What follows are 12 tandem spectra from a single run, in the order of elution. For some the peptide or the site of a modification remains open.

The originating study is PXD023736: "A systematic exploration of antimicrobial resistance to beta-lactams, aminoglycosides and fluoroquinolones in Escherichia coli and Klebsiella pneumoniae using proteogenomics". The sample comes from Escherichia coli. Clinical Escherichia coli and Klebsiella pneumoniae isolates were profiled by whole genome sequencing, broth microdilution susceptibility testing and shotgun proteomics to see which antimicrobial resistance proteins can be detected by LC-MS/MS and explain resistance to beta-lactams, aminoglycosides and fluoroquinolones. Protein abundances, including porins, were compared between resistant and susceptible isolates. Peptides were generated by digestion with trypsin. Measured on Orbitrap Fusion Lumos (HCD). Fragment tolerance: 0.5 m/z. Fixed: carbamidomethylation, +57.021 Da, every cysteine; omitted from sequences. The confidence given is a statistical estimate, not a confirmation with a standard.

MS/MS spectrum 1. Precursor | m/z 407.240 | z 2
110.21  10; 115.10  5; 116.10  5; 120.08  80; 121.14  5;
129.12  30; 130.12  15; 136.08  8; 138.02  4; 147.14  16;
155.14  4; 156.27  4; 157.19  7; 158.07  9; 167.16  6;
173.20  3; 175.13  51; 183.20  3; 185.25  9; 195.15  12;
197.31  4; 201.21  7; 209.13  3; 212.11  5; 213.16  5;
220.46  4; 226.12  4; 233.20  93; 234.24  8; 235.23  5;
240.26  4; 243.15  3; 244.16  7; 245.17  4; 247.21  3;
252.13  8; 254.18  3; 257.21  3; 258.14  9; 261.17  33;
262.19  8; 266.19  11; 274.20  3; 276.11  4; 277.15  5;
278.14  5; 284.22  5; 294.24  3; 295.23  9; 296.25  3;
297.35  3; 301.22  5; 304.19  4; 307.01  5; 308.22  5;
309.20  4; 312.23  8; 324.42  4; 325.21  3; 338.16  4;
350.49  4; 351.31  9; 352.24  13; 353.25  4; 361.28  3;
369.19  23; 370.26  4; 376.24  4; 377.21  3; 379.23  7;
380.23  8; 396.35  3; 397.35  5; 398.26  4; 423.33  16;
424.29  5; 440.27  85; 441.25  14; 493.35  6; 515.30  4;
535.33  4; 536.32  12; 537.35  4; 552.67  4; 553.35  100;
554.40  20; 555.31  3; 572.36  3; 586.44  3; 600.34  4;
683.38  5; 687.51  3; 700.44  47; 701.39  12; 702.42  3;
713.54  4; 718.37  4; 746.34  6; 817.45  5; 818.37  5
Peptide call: IFIAGHR (confidence 99%)
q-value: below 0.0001
Protein: GDP-L-fucose synthase (wcaG, A0A9Q6Z9R0)
Residues: 6-12
Ion assignments:
553.35,y(5)
233.20,a(2)
440.27,y(4)
120.08,F immonium
175.13,y(1)
700.44,y(6)
261.17,b(2)
369.19,y(3)
554.40,y(5) iso1
441.25,y(4) iso1
352.24,y(3)-17
701.39,y(6) iso1
536.32,y(5)-17
110.21,H immonium
158.07,y(1)-17
295.23,y(2)-17
312.23,y(2)
683.38,y(6)-17
353.25,y(3)-17 iso1
537.35,y(5)-17 iso1
370.26,y(3) iso1
243.15,b(2)-18

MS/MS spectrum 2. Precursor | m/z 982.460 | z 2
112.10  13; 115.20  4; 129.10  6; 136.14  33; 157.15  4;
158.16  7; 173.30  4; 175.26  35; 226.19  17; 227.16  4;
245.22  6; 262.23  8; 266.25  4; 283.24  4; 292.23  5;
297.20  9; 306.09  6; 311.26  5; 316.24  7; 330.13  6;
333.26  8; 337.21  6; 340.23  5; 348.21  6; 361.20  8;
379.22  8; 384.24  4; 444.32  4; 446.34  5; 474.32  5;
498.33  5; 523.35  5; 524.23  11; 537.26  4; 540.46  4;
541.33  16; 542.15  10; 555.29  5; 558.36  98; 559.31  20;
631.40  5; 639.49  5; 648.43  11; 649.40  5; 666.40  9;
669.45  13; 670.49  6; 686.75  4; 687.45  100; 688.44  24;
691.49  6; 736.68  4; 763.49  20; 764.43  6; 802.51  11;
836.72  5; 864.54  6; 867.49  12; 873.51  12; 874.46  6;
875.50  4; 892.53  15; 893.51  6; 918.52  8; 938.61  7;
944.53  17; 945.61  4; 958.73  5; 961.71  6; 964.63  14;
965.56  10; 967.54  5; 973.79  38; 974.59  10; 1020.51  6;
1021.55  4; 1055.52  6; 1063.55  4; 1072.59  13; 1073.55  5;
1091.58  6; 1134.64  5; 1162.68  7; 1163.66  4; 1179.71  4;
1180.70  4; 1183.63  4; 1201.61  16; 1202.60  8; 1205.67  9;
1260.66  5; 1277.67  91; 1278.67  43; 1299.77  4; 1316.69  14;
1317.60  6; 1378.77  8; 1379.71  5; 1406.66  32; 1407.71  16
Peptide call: AGYSLRDEQAADEPQASR (confidence 99%)
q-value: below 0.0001
Protein: Zinc/cadmium/lead-transporting P-type ATPase (zntA, Q8X6Q4)
Residues: 107-124
Ion assignments:
687.45,y(6)
558.36,y(5)
1277.67,b(12)
1278.67,b(12) iso1
973.79,parent-18^2
175.26,y(1)
136.14,Y immonium
1406.66,b(13)
688.44,y(6) iso1
559.31,y(5) iso1
763.49,b(7)
944.53,y(9)
1201.61,y(11)
541.33,y(5)-17
1407.71,b(13) iso1
892.53,b(8)
1316.69,y(12)
669.45,y(6)-18
112.10,b(2)-17
1072.59,y(10)
873.51,y(8)
648.43,b(6)
802.51,y(7)
379.22,b(4)
918.52,y(16)^2
1202.60,y(11) iso1
361.20,b(4)-18
333.26,y(3)
262.23,y(2)
158.16,y(1)-17
1162.68,b(11)
316.24,y(3)-17
1020.51,b(9)
864.54,a(8)
245.22,y(2)-17
764.43,b(7) iso1
1091.58,b(10)
893.51,b(8) iso1
129.10,b(2)
1055.52,y(10)-17
1317.60,y(12) iso1
1134.64,a(11)
292.23,b(3)
649.40,b(6) iso1
631.40,b(6)-17
1260.66,b(12)-17
474.32,b(5)-18
444.32,y(4)-17
540.46,y(5)-18
945.61,y(9) iso1
1163.66,b(11) iso1
1021.55,b(9) iso1
157.15,y(1)-18
1183.63,y(11)-18

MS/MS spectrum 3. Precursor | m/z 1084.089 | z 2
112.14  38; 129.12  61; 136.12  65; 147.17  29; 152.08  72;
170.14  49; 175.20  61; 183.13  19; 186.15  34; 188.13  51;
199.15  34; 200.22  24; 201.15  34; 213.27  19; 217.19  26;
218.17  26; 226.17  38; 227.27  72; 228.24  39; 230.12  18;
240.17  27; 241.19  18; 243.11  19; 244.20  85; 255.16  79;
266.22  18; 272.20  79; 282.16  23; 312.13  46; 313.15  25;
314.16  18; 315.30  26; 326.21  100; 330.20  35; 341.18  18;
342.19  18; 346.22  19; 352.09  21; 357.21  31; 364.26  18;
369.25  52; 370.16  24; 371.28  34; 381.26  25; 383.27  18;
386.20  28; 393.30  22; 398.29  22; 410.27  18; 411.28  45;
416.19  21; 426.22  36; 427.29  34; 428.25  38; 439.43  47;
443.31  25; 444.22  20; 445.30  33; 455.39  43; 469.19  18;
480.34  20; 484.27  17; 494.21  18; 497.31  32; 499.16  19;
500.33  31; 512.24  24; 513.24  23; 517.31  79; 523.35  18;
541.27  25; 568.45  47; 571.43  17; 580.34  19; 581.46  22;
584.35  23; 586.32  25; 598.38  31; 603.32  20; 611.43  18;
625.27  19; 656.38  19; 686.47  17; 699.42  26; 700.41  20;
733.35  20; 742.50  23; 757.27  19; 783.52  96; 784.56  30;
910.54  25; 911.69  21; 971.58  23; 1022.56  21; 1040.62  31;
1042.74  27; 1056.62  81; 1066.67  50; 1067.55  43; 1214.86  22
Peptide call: ESLNAELEKIEKPAGISNPK (confidence 99%)
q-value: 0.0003
Protein: Serine/threonine kinase YeaG (yeaG, P0ACY5)
Residues: 531-550
Ion assignments:
783.52,y(8)
244.20,y(2)
129.12,y(1)-18
312.13,b(3)-18
226.17,y(2)-18
426.22,b(4)-18
330.20,b(3)
199.15,b(2)-18
445.30,y(4)
497.31,b(5)-18
1040.62,y(10)
784.56,y(8) iso1
147.17,y(1)
217.19,b(2)
541.27,y(5)-17
416.19,a(4)
1022.56,y(10)-18
757.27,b(7)
341.18,y(3)-17
686.47,y(7)

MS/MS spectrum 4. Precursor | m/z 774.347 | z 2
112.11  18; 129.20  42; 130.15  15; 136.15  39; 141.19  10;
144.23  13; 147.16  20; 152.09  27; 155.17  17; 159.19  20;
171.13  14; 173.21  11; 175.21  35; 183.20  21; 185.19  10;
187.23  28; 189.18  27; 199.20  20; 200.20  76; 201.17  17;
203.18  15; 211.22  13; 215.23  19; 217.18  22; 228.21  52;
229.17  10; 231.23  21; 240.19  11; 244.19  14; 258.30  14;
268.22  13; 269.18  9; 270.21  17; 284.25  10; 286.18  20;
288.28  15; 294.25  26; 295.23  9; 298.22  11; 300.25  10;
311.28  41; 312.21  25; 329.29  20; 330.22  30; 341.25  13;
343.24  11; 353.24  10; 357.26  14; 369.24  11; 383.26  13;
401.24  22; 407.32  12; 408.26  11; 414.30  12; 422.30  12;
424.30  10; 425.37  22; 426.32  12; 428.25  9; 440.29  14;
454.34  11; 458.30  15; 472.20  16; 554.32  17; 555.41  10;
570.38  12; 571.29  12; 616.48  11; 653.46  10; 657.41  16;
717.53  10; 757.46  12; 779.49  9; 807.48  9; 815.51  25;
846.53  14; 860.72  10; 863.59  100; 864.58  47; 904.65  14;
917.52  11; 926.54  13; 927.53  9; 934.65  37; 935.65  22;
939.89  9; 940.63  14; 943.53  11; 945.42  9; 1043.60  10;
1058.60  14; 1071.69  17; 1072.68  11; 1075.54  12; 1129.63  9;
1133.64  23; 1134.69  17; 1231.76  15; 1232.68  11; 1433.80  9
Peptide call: DTSDADQGTSYLFK (confidence 90%)
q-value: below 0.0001
Protein: Formate dehydrogenase H (fdhF, P07658)
Residues: 532-545
Ion assignments:
129.20,y(1)-18
136.15,Y immonium
189.18,a(2)
294.25,y(2)
815.51,y(7)
217.18,b(2)
401.24,b(4)-18
286.18,b(3)-18
199.20,b(2)-18
147.16,y(1)
472.20,b(5)-18
657.41,y(5)
1058.60,y(9)
926.54,y(8)-17
407.32,y(3)
570.38,y(4)
943.53,y(8)
927.53,y(8)-17 iso1
1129.63,y(10)

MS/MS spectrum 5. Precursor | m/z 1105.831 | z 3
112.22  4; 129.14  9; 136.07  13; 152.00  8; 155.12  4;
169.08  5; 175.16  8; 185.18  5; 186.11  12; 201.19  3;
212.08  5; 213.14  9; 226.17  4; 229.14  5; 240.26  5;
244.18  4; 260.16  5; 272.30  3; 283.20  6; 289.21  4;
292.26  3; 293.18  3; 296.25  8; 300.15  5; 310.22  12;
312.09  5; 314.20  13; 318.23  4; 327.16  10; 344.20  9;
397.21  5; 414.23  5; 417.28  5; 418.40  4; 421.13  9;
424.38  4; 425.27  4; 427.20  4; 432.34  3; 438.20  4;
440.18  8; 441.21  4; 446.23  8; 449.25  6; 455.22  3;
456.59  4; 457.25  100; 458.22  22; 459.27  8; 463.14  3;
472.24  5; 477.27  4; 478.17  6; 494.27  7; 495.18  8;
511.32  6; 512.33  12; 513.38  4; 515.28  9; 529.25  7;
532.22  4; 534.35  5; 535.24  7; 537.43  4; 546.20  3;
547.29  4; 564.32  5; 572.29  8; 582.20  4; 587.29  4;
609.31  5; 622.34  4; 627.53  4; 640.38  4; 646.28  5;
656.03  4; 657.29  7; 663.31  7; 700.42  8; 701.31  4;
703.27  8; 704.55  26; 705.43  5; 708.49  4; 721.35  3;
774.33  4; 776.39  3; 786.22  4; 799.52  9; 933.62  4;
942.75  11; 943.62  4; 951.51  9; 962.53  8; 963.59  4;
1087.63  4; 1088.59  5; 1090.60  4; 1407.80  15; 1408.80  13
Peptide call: GQNNVQGACDM[Oxidation]GALPDTYPGYQYVKDPANR (confidence 99%)
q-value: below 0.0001
Protein: Formate dehydrogenase H (fdhF, P07658)
Residues: 334-363
Ion assignments:
457.25,y(4)
704.55,y(12)^2
458.22,y(4) iso1
1407.80,y(12)
136.07,Y immonium
1408.80,y(12) iso1
186.11,b(2)
942.75,y(16)^2
799.52,y(7)
962.53,y(8)
175.16,y(1)
572.29,y(5)
700.42,y(6)
495.18,b(5)-18
300.15,b(3)
169.08,b(2)-17
414.23,b(4)
397.21,b(4)-17
701.31,y(6) iso1
963.59,y(8) iso1
289.21,y(2)
1090.60,y(9)

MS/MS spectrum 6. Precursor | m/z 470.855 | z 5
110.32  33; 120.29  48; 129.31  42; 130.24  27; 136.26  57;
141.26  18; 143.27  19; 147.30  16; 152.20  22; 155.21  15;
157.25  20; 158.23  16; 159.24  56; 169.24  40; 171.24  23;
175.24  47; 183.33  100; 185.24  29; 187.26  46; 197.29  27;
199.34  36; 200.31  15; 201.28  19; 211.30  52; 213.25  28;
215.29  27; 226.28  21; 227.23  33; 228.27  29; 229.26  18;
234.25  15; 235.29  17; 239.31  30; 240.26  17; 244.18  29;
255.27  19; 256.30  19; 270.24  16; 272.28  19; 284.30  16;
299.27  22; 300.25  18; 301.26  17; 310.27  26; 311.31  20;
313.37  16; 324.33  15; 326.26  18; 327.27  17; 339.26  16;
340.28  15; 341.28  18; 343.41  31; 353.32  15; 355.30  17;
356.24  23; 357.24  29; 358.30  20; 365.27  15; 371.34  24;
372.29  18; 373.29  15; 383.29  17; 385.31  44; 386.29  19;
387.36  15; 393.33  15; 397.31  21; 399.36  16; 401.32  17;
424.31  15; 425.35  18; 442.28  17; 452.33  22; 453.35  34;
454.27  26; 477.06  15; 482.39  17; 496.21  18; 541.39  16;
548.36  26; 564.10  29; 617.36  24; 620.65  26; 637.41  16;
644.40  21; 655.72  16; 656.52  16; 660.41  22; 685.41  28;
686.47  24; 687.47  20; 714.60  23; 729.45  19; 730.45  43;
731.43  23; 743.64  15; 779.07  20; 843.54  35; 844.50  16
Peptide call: INAPVLWAGPHCHLVHYPLR (confidence 99%)
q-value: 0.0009
Protein: 3-hydroxybenzoate 6-hydroxylase (ECs_3027, Q8X657)
Residues: 200-219
Ion assignments:
136.26,Y immonium
159.24,W immonium
175.24,y(1)
385.31,y(3)
110.32,H immonium
343.41,y(5)^2
685.41,y(5)
548.36,y(4)
299.27,b(3)
779.07,y(13)^2
743.64,y(12)^2

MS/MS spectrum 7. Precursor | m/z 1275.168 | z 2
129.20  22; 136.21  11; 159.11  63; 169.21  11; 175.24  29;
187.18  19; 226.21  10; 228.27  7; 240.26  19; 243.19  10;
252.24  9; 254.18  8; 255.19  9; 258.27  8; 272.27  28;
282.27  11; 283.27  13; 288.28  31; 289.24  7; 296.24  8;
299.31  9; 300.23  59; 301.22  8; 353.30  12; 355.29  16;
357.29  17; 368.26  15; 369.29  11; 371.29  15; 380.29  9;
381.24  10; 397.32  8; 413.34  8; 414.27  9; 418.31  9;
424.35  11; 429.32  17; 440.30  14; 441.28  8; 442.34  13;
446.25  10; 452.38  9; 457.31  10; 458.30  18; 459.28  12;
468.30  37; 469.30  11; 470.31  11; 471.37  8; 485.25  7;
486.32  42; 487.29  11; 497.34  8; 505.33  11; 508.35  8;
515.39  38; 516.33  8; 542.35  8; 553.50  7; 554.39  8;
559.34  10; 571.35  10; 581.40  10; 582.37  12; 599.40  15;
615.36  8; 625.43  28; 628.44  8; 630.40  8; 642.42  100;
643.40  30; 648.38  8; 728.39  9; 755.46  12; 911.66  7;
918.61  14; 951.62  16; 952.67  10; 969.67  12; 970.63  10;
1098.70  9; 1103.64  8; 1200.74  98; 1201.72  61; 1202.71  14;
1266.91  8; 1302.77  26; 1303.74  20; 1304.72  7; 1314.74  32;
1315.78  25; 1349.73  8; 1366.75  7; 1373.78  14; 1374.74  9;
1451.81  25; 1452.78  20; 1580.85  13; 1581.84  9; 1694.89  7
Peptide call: EGIWIEKLEHNPGQYIPQELR (confidence 99%)
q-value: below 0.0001
Protein: Fumarate hydratase class I, anaerobic (fumB, P14407)
Residues: 331-351
Ion assignments:
642.42,y(5)
1200.74,y(10)
1201.72,y(10) iso1
300.23,b(3)
486.32,b(4)
468.30,b(4)-18
1314.74,y(11)
288.28,y(2)
643.40,y(5) iso1
175.24,y(1)
272.27,a(3)
625.43,y(5)-17
1451.81,y(12)
1315.78,y(11) iso1
1452.78,y(12) iso1
187.18,b(2)
458.30,a(4)
951.62,b(8)-18
599.40,b(5)
918.61,y(7)
1580.85,y(13)
755.46,y(6)
969.67,b(8)
487.29,b(4) iso1
282.27,b(3)-18
469.30,b(4)-18 iso1
136.21,Y immonium
169.21,b(2)-18
581.40,b(5)-18
571.35,a(5)
1581.84,y(13) iso1
728.39,b(6)
1098.70,b(9)
1103.64,y(9)
1349.73,b(11)
911.66,y(15)^2

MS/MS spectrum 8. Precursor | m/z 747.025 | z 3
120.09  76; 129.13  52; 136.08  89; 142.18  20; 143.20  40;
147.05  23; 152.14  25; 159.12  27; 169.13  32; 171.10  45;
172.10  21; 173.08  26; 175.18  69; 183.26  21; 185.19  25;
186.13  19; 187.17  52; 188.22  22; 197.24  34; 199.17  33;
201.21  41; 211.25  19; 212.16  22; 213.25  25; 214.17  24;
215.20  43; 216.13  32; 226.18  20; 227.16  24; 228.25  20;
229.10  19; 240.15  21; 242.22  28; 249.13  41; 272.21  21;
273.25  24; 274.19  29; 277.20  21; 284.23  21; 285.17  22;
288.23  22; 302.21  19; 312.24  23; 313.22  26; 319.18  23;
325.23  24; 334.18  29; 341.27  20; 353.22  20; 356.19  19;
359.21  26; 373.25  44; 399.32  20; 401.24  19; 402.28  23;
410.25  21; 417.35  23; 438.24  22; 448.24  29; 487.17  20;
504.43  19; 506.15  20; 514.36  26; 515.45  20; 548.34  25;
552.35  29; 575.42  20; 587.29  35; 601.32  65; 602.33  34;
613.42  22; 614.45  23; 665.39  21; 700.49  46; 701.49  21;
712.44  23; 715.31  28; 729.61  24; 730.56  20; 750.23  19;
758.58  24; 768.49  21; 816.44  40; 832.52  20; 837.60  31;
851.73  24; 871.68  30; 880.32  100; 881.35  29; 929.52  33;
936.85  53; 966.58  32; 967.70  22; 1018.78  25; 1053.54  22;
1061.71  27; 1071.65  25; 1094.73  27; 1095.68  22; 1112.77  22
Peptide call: AVITATQM[Oxidation]MESMITNPMPTR (confidence 45%); AVITATQMM[Oxidation]ESMITNPMPTR (confidence 30%); AVITATQMMESM[Oxidation]ITNPMPTR (confidence 25%)
These differ only in where the modification sits.
Protein: Pyruvate kinase II (pykA, P21599)
Residues: 279-298
Ion assignments under the best match:
175.18,y(1)
601.32,y(5)
187.17,y(3)^2
171.10,b(2)
373.25,y(3)
143.20,a(2)
816.44,y(7)
602.33,y(5) iso1
929.52,y(8)
715.31,y(6)
712.44,b(13)^2
284.23,b(3)
832.52,b(8)
356.19,y(3)-17
504.43,y(4)

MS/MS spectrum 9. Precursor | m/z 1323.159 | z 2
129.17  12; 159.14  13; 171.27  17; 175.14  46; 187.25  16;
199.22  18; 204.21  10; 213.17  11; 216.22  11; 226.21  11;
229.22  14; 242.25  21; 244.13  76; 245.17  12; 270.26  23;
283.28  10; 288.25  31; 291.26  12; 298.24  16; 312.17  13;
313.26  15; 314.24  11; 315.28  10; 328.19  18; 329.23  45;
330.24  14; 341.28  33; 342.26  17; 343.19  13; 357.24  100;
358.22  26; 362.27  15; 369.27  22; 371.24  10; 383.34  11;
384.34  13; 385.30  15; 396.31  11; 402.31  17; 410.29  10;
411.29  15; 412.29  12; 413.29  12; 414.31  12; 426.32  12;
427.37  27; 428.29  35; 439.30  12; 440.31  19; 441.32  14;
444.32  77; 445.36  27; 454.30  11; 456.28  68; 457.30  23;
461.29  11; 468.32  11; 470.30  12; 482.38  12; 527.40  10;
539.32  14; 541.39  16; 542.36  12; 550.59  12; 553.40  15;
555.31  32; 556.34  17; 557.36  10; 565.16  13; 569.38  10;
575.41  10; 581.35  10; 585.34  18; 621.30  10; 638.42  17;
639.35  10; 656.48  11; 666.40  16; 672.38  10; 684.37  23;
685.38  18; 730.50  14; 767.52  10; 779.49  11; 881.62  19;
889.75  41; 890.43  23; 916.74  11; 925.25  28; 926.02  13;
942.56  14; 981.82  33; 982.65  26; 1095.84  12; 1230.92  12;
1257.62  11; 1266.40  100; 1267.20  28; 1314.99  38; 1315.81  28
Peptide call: DAGLVVEIAPFGGECSQNEIDRLR (confidence 99%)
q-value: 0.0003
Protein: Glycerol dehydrogenase (gldA, P0A9S5)
Residues: 54-77
Ion assignments:
357.24,b(4)
444.32,y(3)
244.13,b(3)
456.28,b(5)
175.14,y(1)
329.23,a(4)
889.75,y(15)^2
1314.99,parent-17^2
428.29,a(5)
981.82,y(17)^2
555.31,b(6)
288.25,y(2)
445.36,y(3) iso1
358.22,b(4) iso1
457.30,b(5) iso1
684.37,b(7)
270.26,y(2)-18
666.40,b(7)-18
541.39,y(4)-18
159.14,a(2)
426.32,y(3)-18
656.48,a(7)
779.49,b(8)-18
216.22,a(3)
527.40,a(6)
672.38,y(5)
767.52,y(13)^2

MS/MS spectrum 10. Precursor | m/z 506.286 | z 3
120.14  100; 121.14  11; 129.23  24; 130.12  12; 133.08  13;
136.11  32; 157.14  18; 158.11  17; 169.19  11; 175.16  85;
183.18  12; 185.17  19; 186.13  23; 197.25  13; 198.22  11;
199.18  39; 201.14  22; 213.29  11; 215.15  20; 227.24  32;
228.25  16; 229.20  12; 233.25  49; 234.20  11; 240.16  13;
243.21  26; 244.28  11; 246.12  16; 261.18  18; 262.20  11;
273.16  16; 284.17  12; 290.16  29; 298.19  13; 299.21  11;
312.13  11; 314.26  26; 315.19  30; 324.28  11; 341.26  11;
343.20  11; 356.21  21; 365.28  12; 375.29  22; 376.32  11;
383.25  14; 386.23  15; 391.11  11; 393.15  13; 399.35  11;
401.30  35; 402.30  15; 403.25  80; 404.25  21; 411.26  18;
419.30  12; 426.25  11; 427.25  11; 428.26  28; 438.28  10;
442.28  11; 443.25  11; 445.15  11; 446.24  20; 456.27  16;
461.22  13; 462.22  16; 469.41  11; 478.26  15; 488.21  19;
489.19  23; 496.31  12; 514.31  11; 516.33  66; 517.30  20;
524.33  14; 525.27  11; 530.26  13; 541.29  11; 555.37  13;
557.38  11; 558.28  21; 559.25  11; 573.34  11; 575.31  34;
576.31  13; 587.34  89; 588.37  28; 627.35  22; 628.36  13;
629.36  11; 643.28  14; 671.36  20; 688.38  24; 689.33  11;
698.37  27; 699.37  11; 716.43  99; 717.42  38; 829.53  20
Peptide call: FLNAEIIEAILDR (confidence 99%)
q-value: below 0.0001
Protein: Aspartate--tRNA ligase (aspS, Q8XCI7)
Residues: 371-383
Ion assignments:
120.14,F immonium
716.43,y(6)
587.34,y(5)
175.16,y(1)
403.25,y(3)
516.33,y(4)
233.25,a(2)
717.42,y(6) iso1
401.30,b(7)^2
575.31,b(5)
290.16,y(2)
588.37,y(5) iso1
428.26,b(4)-18
243.21,b(2)-18
688.38,b(6)
375.29,b(3)
558.28,b(5)-17 or b(10)^2
404.25,y(3) iso1
829.53,y(7)
446.24,b(4)
517.30,y(4) iso1
157.14,y(1)-18
261.18,b(2)
273.16,y(2)-17
386.23,y(3)-17
576.31,b(5) iso1
689.33,b(6) iso1

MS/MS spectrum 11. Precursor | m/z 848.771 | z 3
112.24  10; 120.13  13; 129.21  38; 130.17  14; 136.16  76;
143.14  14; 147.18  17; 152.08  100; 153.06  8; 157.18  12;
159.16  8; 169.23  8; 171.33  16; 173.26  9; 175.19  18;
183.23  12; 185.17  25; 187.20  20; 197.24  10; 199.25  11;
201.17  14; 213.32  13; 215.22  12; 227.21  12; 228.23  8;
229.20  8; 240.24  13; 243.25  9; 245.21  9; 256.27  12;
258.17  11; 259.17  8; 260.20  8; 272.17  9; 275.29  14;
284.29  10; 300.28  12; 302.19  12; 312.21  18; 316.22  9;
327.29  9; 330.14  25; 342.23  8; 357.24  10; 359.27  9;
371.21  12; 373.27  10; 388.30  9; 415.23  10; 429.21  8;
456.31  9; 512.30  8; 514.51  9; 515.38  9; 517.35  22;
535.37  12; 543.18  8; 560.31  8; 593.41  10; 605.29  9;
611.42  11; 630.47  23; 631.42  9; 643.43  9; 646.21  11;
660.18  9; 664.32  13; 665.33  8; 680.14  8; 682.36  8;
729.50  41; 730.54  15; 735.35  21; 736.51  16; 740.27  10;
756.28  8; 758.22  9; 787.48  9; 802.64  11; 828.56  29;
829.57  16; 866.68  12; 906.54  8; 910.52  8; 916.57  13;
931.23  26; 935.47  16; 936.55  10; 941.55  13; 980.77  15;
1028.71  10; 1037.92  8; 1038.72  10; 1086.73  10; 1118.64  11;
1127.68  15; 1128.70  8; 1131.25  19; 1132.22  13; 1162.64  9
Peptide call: LGIGEDVEEMLQSDLRLELEGAK (confidence 98%)
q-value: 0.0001
Protein: Bacterioferritin (Z4695, A0A9Q6Z9Z5)
Residues: 77-99
Ion assignments:
729.50,y(19)-18^3
129.21,y(1)-18
931.23,y(16)^2
517.35,y(5)
1131.25,y(20)^2
147.18,y(1)
980.77,y(17)^2
275.29,y(3)
256.27,a(3)
866.68,y(15)^2
646.21,y(6)
1028.71,y(9)
284.29,b(3)
680.14,y(12)^2

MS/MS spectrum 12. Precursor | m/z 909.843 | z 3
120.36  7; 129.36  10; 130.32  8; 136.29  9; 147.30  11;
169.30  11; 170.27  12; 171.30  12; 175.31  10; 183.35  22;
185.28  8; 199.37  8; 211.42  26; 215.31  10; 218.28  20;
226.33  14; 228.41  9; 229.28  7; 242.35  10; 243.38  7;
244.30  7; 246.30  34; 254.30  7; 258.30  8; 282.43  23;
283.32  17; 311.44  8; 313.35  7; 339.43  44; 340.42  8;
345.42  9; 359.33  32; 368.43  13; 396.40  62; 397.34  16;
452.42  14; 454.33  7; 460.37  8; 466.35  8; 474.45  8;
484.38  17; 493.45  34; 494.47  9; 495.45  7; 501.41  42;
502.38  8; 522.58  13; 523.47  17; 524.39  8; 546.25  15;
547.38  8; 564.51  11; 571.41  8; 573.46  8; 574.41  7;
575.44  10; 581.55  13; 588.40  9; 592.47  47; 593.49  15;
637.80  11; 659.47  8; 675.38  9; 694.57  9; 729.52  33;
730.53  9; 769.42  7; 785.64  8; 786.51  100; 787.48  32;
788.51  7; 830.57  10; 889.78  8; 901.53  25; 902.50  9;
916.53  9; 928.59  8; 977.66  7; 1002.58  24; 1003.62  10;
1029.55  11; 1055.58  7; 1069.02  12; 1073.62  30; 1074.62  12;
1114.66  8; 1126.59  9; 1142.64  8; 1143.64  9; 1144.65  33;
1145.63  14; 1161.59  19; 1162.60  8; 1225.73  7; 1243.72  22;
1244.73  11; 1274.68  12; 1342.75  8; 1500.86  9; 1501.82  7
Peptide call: QLLPIRHRIQVVFQDPNSSLNPR (confidence 55%)
Ion assignments:
1243.72,y(21)^2
452.42,b(4) or b(11)^3
1274.68,y(11)
564.51,b(9)^2 or y(10)^2
637.80,y(11)^2
175.31,y(1)
830.57,a(7)
769.42,y(7)-18
254.30,y(2)-18